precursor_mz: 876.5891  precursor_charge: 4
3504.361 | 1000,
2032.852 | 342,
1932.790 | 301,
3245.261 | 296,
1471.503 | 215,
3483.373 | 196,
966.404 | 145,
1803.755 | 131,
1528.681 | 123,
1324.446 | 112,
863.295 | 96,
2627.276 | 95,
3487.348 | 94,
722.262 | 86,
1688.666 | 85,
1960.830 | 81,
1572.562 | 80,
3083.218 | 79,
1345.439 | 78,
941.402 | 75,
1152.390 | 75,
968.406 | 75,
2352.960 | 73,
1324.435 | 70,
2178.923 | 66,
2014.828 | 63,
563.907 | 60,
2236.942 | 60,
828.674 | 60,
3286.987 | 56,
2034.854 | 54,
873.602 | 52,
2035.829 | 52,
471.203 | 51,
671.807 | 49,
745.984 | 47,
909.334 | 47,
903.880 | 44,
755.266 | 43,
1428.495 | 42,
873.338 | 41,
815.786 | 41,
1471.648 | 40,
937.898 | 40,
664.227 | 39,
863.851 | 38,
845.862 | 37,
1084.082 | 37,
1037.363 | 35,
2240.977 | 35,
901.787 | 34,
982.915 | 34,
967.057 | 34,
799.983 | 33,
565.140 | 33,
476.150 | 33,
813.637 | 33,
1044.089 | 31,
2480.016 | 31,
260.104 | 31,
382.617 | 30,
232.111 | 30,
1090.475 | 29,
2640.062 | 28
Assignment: C[Carbamidomethyl]VDGRC[Carbamidomethyl]EC[Carbamidomethyl]DDGFTGADC[Carbamidomethyl]GELKC[Carbamidomethyl]PNGC[Carbamidomethyl]SGHGR
Reliability: 90%
Mods: carbamidomethylation on C1, carbamidomethylation on C6, carbamidomethylation on C8, carbamidomethylation on C17, carbamidomethylation on C22 and carbamidomethylation on C26; Precursor mass error: +0.0 ppm; Explained intensity: 30%; Backbone bonds with an ion: 13 of 30; From protein: Tenascin (TNC, P24821); Position in protein: 387-417; Residues whose order the peaks leave open: C1-V2, D3-C8, D16-C17, L20-C22, P23-R31
Ions assigned: a2 at 232.111, b2 at 260.104, y9^2 at 471.203, internal C[Carbamidomethyl]EC[Carbamidomethyl]D at 565.140, y12^2 at 671.807, y17^2 at 937.898, y9 at 941.402, y18^2 at 966.404, b8 at 1037.363, y20^2 at 1090.475, b9 at 1152.390, b11 at 1324.435, b12 at 1471.503, y13 at 1471.648, y14 at 1528.681, b13 at 1572.562, y16 at 1803.755, y19-H2O at 2014.828, y19 at 2032.852, y21 at 2236.942

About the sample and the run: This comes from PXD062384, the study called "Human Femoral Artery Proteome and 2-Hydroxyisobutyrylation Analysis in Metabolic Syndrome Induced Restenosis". Sampled organism(s): Homo sapiens. Proteins were proteolysed with trypsin. Spectra were acquired on timsTOF Pro. Note that fragments of known charge are reported as if singly charged.